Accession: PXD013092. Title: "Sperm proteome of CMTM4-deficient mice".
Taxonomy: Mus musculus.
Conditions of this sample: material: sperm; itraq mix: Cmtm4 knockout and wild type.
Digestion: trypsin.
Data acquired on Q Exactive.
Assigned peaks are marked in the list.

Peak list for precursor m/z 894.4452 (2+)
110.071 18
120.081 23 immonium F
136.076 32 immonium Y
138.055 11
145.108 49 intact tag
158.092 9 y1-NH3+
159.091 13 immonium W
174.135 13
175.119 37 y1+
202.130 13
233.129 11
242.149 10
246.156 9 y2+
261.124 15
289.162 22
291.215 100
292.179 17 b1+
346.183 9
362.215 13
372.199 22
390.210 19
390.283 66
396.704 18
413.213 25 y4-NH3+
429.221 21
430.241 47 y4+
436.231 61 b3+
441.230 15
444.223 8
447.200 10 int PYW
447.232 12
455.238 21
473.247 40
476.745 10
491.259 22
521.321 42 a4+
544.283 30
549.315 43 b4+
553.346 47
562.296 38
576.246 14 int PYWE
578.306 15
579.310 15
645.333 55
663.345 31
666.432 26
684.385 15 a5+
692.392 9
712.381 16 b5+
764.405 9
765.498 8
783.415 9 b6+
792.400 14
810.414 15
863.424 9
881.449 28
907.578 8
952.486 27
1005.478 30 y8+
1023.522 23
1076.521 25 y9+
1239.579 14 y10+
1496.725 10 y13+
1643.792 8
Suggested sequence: [+144.1021]-FSGLYAPYWEPSAR (firm, 99%)
Elemental formula: C83[13C]3H118N19[15N]O22
Calculated mass: 1786.8801 Da
Precursor error: -2.4 ppm
Matched intensity: 37%
Precursor neutral mass: 1786.876 Da
Specificity: one end was not made by the enzyme
Residues whose order the peaks leave open: S2-G3, P7-E10, P11-S12